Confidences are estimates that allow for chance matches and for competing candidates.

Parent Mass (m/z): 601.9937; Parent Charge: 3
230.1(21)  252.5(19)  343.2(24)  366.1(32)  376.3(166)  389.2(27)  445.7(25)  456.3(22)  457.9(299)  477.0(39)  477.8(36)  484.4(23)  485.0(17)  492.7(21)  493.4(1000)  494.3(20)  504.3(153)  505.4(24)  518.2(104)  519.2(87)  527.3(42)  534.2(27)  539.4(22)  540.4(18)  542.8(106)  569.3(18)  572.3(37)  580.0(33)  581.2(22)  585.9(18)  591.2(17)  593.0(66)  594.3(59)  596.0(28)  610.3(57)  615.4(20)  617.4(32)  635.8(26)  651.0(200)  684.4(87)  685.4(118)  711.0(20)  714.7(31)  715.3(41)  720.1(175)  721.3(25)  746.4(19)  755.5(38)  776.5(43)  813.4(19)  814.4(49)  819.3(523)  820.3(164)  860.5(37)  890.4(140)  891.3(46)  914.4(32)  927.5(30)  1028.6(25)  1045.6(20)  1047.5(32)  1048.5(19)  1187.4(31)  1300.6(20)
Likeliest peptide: MYAPAWVAPEALQK(+229.16)
Conf.: very strong
Modified residues: a TMT 6/10/11-plex tag on K14
Molecular formula: C82[13C]4H131N18[15N]O21S
Calculated mass: 1802.9592 Da
Explained intensity: 69%
Bonds covered: 9 of 13
Source protein: Scaffold protein ILK (ILK, Q13418)
Protein positions: 350-363
Species: Homo sapiens
Order not fixed by the main ion series: M1-Y2, P4-A5, P9-A11
Assignments:
  366.1 b3
  376.3 y1
  445.7 b8^2
  457.9 y6^2
  493.4 y7^2
  504.3 y2
  505.4 y2 iso1
  534.2 b5
  542.8 y8^2
  594.3 b11^2
  617.4 y3
  635.8 y9^2
  651.0 b12^2
  720.1 y11^2
  755.5 y12^2
  819.3 b7
  820.3 b7 iso1
  890.4 b8
  891.3 b8 iso1
  914.4 y6
  1187.4 b11
  1300.6 b12

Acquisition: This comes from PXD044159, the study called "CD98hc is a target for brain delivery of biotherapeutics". Organism(s): Homo sapiens. The protein sample was treated with trypsin for digestion. The peptide ions were fragmented by CID; the mass spectrometer was Orbitrap Fusion. Fragment tolerance: 0.5 m/z.